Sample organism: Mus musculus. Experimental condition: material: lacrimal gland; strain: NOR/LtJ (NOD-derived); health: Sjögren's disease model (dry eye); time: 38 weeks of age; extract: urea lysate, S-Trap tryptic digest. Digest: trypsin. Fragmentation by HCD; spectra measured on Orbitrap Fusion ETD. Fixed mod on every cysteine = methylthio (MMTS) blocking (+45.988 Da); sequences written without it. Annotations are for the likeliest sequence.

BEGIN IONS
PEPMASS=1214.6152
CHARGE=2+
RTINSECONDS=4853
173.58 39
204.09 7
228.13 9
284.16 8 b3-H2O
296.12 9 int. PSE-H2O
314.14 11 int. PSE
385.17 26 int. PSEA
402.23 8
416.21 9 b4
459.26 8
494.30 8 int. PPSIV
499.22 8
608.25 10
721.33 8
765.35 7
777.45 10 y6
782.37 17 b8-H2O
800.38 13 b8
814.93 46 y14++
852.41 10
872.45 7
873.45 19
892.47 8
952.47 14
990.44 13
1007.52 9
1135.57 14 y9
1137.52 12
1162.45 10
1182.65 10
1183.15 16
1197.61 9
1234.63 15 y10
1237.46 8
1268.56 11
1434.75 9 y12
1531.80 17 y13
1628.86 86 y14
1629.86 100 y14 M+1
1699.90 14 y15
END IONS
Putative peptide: TSINPSEAPPSIVNEDFLQELK
Estimated probability: 0.90
Chemical formula: C107H170N26O38
Theoretical neutral mass: 2427.2169 Da
Error: -0.4 ppm
Matched intensity: 61%
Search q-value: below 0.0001
From protein: Alkyldihydroxyacetonephosphate synthase, peroxisomal (Agps, Q8C0I1)
Organism: Mus musculus
Residues whose order the peaks leave open: T1-N4, P5-E7, S11-I12, N14-D16, F17-K22
Probable co-eluting peptide: DMHGDSEYNIMFGPDICGPGTK, charge 2, m/z 1215.49; its peaks: y4 = 402.23 | y5 = 459.26 | y6 = 608.25 | y10 = 990.44 | b10 = 1162.45 | y12 = 1268.56